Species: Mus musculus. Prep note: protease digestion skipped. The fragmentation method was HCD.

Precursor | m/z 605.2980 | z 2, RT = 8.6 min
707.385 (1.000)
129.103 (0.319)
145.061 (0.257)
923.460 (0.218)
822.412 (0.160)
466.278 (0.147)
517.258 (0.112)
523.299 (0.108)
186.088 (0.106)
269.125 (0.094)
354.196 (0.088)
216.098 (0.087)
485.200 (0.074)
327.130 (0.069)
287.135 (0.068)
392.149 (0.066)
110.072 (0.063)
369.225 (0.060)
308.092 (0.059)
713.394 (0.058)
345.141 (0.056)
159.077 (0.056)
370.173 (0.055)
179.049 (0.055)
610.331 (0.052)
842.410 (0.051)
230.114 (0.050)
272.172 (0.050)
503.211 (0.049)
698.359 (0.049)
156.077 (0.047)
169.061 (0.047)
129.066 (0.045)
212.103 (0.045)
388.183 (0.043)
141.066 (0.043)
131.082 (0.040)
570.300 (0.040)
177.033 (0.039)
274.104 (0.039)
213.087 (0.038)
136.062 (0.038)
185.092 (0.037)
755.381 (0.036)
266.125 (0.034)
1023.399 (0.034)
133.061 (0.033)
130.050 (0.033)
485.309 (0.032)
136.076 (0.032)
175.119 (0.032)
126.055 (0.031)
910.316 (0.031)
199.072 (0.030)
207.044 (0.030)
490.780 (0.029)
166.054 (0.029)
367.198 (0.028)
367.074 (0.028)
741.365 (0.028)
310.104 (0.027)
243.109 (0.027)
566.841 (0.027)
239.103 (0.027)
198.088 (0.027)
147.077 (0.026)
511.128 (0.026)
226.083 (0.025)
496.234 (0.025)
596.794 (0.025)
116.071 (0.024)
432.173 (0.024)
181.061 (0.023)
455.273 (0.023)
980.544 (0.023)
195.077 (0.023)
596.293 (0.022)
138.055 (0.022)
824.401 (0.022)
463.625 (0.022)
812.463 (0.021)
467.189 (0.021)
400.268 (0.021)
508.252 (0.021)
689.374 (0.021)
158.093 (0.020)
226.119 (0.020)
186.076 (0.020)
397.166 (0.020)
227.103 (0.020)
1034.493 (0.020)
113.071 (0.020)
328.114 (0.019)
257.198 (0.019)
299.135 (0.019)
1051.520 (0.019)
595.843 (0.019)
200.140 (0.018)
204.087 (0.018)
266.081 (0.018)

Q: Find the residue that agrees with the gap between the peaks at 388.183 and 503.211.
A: The spacing comes out at 115.028. That corresponds to aspartate (D), residue mass 115.027.

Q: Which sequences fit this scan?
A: ASQTDPSGPPPR (confident)

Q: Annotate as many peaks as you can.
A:
131.082: a2
141.066: b2-H2O
145.061: int(SG)
158.093: y1-NH3
159.077: b2
175.119: y1
185.092: int(PS)
198.088: int(SQ-H2O)
212.103: int(QT-H2O)
213.087: int(DP)
216.098: int(SQ)
230.114: int(QT)
269.125: b3-H2O
272.172: y2
287.135: b3
327.130: int(QTD-H2O)
345.141: int(QTD)
354.196: y7^2
369.225: y3
370.173: b4-H2O
388.183: b4
432.173: int(SQTD)
466.278: y4
485.200: b5-H2O
503.211: b5
517.258: y10-H2O^2
523.299: y5
596.293: precursor-H2O^2
596.794: precursor-H2O^2 M+1
610.331: y6
689.374: y7-H2O
707.385: y7
822.412: y8
923.460: y9
1034.493: y10-NH3
1051.520: y10

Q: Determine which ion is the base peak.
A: m/z 707.385 is y7: the last 7 residues (PSGPPPR), charge 1+.

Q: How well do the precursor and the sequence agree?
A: The theoretical m/z is 605.2966, which gives an error of +2.4 ppm.

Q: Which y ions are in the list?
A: y1, y2, y3, y4, y5, y6, y7, y8, y9 and y10.